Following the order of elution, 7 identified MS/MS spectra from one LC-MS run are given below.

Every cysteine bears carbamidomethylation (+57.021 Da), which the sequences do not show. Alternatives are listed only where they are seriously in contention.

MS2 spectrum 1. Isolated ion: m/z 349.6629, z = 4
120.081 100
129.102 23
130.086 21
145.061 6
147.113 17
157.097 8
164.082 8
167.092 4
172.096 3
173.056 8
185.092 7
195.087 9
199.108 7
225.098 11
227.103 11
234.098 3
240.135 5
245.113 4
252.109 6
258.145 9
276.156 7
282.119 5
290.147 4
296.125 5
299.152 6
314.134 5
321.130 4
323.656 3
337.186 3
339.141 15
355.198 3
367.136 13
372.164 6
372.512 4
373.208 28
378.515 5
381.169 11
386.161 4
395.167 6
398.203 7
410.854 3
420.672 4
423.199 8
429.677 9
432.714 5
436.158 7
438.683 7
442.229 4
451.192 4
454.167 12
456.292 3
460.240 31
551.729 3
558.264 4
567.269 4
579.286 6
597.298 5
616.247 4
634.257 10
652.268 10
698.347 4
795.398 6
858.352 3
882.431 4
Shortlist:
* FN[Deamidated]GGHSPTHSPEK, 0.99
Elemental formula: C60H86N18O21 | Theoretical neutral mass: 1394.6215 Da | Mass error: +0.7 ppm | Explained intensity: 76% | Neutral mass: 1394.622 Da
Identified fragments: 120.081: F immonium, 129.102: y1-H2O, 130.086: y1-NH3, 145.061: int. N[Deamidated]G-CO, 147.113: y1, 157.097: int. SP-CO, 167.092: int. GH-CO, 173.056: int. N[Deamidated]G, 185.092: int. SP, 195.087: int. GH, 199.108: int. PT, 225.098: int. HS, 227.103: int. PE, 252.109: int. GGH, 258.145: y2-H2O, 276.156: y2, 282.119: int. GHS, 290.147: y5-H2O^2+, 296.125: int. SPE-H2O, 299.152: y5^2+, 314.134: int. SPE, 339.141: int. GGHS, 355.198: y3-H2O, 367.136: int. N[Deamidated]GGH, 373.208: y3, 378.515: y11^3+, 398.203: y7^2+, 423.199: int. HSPT, 432.714: y8-H2O^2+, 442.229: y4-H2O, 451.192: int. HSPE, 460.240: y4, 558.264: y11-H2O^2+, 567.269: y11^2+, 579.286: y5-H2O, 597.298: y5, 698.347: y6, 795.398: y7, 882.431: y8

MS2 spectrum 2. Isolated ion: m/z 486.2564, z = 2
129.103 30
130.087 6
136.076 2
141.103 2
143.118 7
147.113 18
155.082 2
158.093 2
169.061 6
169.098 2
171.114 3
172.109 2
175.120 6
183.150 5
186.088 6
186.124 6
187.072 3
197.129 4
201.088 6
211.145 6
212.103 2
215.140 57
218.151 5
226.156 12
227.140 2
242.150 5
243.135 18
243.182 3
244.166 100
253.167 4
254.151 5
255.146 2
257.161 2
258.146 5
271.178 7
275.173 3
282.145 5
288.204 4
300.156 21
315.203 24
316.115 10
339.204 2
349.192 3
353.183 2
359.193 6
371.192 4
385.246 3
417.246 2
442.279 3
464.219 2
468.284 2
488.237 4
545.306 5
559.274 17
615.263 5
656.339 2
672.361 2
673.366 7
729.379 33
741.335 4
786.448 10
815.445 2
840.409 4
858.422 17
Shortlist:
* IEGIAEDPK, 0.99
Elemental formula: C42H70N10O16 | Theoretical neutral mass: 970.4971 Da | Mass error: +1.2 ppm | Explained intensity: 71% | Neutral mass: 970.498 Da
Identified fragments: 129.103: y1-H2O, 130.087: y1-NH3, 143.118: int. GI-CO, 147.113: y1, 169.061: int. EG-H2O, 171.114: int. GI, 187.072: int. EG, 201.088: int. AE, 215.140: a2, 226.156: y2-H2O, 227.140: y2-NH3, 242.150: int. GIA, 243.135: b2, 244.166: y2, 282.145: b3-H2O, 300.156: b3, 316.115: int. AED, 359.193: y3, 371.192: int. EGIA, 488.237: y4, 559.274: y5, 672.361: y6, 729.379: y7, 840.409: y8-H2O, 858.422: y8

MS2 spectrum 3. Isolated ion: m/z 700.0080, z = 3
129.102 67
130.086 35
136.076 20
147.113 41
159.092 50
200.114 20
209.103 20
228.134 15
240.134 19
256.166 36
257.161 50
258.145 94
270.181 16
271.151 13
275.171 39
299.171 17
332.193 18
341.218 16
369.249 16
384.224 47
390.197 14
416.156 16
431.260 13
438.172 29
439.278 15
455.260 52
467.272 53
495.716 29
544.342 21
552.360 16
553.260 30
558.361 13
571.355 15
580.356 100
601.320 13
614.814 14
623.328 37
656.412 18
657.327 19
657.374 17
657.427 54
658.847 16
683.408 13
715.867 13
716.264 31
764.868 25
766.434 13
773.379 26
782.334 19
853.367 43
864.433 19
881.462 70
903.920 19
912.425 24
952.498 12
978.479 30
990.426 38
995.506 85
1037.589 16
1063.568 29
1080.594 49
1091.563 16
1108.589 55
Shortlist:
* [Carbamyl]-RAPVIWDNIHANDYDQK, 0.99
Elemental formula: C92H136N28O29 | Theoretical neutral mass: 2097.0028 Da | Mass error: -0.3 ppm | Explained intensity: 73% | Neutral mass: 2097.002 Da
Identified fragments: 129.102: y1-H2O, 130.086: y1-NH3, 136.076: Y immonium, 147.113: y1, 159.092: W immonium, 200.114: b1, 209.103: int. HA, 228.134: int. NI, 257.161: y2-H2O, 258.145: y2-NH3, 271.151: b2, 275.171: y2, 390.197: y3, 416.156: int. WDN, 438.172: int. HAND, 439.278: a4, 467.272: b4, 495.716: y8^2+, 552.360: a5, 553.260: y4, 580.356: b5, 614.814: b10-NH3^2+, 623.328: b10^2+, 658.847: b11^2+, 715.867: b12^2+, 764.868: b13-NH3^2+, 766.434: b6, 773.379: b13^2+, 782.334: y6, 853.367: y7, 864.433: b7-NH3, 881.462: b7, 903.920: b15-NH3^2+, 912.425: b15^2+, 978.479: b8-NH3, 990.426: y8, 995.506: b8, 1080.594: a9, 1091.563: b9-NH3, 1108.589: b9

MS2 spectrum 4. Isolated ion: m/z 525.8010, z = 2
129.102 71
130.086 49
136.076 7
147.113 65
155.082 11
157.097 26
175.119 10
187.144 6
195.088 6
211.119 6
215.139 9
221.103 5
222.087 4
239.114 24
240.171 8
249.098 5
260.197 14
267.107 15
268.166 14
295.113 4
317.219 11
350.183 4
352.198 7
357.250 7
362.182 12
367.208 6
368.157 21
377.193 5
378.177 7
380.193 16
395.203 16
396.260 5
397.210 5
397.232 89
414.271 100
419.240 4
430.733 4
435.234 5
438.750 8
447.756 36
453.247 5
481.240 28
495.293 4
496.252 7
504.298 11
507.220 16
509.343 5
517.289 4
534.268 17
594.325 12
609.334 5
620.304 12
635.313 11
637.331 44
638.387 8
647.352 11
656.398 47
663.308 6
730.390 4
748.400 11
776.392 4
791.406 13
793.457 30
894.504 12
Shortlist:
* [Carbamyl]-LTHELPGIK, 0.99
Elemental formula: C47H79N13O14 | Theoretical neutral mass: 1049.5869 Da | Mass error: +0.5 ppm | Explained intensity: 78% | Neutral mass: 1049.587 Da
Identified fragments: 129.102: a1, 130.086: y1-NH3, 147.113: y1, 155.082: int. PG, 157.097: b1, 211.119: int. TH-CO, 221.103: int. TH-H2O, 239.114: int. TH, 249.098: int. HE-H2O, 260.197: y2, 267.107: int. HE, 268.166: int. LPG, 317.219: y3, 362.182: int. HEL-H2O, 367.208: a3, 368.157: int. THE, 377.193: b3-H2O, 380.193: int. HEL, 395.203: b3, 396.260: y4-H2O, 397.210: int. ELPG, 397.232: y7^2+, 414.271: y4, 438.750: y8-H2O^2+, 447.756: y8^2+, 481.240: int. THEL, 517.289: prec-NH3^2+, 609.334: a5, 637.331: b5, 638.387: y6-H2O, 656.398: y6, 791.406: b7, 793.457: y7, 894.504: y8

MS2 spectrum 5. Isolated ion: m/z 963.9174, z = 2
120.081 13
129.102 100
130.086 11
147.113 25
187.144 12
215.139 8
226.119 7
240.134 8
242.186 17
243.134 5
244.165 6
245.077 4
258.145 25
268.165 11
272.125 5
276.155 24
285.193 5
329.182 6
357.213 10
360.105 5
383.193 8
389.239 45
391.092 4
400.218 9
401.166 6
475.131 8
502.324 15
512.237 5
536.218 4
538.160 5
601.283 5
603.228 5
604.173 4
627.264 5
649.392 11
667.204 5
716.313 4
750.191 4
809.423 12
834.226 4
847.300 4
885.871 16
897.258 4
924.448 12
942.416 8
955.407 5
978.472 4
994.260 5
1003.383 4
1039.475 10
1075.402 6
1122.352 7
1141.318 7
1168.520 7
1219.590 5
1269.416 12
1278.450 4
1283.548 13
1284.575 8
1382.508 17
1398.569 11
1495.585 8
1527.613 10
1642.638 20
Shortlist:
* [Carbamyl]-LKDEDDEDDCFILEK, 0.99
Elemental formula: C80H123N19O34S | Theoretical neutral mass: 1925.8201 Da | Mass error: +0.1 ppm | Explained intensity: 70% | Neutral mass: 1925.820 Da
Identified fragments: 120.081: F immonium, 129.102: a1, 130.086: y1-NH3, 147.113: y1, 215.139: int. LE-CO, 243.134: int. LE, 245.077: int. DE, 258.145: y2-H2O, 268.165: b2-NH3, 276.155: y2, 285.193: b2, 360.105: int. DED, 383.193: b3-NH3, 389.239: y3, 391.092: int. DDC, 400.218: b3, 475.131: int. DEDD, 502.324: y4, 512.237: b4-NH3, 536.218: int. DCFI, 538.160: int. DDCF, 627.264: b5-NH3, 649.392: y5, 809.423: y6, 885.871: y14^2+, 924.448: y7, 955.407: prec-NH3^2+, 1003.383: b8, 1039.475: y8, 1168.520: y9, 1278.450: b10, 1283.548: y10, 1398.569: y11, 1527.613: y12, 1642.638: y13

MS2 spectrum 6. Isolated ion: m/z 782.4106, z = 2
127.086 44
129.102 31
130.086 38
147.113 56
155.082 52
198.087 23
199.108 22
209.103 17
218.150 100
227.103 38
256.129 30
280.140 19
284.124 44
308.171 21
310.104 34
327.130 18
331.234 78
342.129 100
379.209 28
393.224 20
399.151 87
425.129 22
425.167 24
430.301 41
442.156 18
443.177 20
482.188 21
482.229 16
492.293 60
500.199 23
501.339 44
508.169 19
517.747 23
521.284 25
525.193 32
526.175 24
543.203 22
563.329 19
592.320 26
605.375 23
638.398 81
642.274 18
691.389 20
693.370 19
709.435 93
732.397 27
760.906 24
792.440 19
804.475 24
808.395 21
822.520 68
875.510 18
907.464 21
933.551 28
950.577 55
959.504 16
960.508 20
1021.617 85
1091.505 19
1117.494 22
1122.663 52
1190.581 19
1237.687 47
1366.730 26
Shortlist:
* [Carbamyl]-GPEDTAQLAHAVLAK, 0.99
Elemental formula: C67H110N20O23 | Theoretical neutral mass: 1562.8053 Da | Mass error: +0.9 ppm | Explained intensity: 62% | Neutral mass: 1562.807 Da
Identified fragments: 129.102: y1-H2O, 130.086: y1-NH3, 147.113: y1, 198.087: b2, 199.108: int. PE-CO, 209.103: int. AH, 218.150: y2, 227.103: int. PE, 280.140: int. AHA, 308.171: int. HAV, 327.130: b3, 331.234: y3, 342.129: int. PED, 379.209: int. AHAV, 393.224: int. LAHA, 430.301: y4, 442.156: b4, 443.177: int. PEDT, 501.339: y5, 525.193: b5-H2O, 543.203: b5, 638.398: y6, 642.274: int. PEDTAQ, 709.435: y7, 732.397: y14^2+, 822.520: y8, 933.551: y9-NH3, 950.577: y9, 1021.617: y10, 1117.494: b11-NH3, 1122.663: y11, 1237.687: y12, 1366.730: y13

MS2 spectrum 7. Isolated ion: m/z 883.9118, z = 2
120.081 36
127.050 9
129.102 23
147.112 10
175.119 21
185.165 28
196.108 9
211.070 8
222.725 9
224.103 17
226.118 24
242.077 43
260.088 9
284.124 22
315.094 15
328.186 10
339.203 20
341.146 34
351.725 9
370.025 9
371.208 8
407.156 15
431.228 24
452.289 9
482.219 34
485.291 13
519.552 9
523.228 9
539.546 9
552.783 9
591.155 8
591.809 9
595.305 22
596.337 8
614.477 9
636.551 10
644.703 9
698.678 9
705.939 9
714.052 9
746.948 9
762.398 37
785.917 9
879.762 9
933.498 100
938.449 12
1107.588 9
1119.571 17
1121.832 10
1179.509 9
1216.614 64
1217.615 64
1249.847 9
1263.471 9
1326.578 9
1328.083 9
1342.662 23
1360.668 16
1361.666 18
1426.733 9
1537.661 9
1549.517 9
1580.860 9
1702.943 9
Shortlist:
* [Carbamyl]-TDFGSPGEPQIIFCR, 0.99
Elemental formula: C77H115N21O25S | Theoretical neutral mass: 1765.8094 Da | Mass error: -0.2 ppm | Explained intensity: 49% | Neutral mass: 1765.809 Da
Identified fragments: 120.081: F immonium, 175.119: y1, 242.077: b2-H2O, 260.088: b2, 284.124: int. PGE, 339.203: int. PQI, 407.156: b3, 452.289: int. PQII, 482.219: y3, 595.305: y4, 933.498: y7, 1119.571: y9, 1216.614: y10, 1217.615: y10 13C, 1342.662: y12-H2O, 1360.668: y12, 1361.666: y12 13C

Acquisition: Organism(s): Homo sapiens. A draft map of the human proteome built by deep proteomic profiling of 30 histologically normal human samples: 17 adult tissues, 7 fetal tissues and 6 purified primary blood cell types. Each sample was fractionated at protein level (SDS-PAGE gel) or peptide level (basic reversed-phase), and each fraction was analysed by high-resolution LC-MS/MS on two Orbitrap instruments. Recorded for this sample: clinical group: histologically normal; time: adult; material: CD4+ T cells; extract: basic reversed-phase peptide fractionation; method: basic reversed-phase fractionation, LTQ Orbitrap Elite; fraction: 09. Proteins were digested with trypsin. Note that fragmentation was by HCD.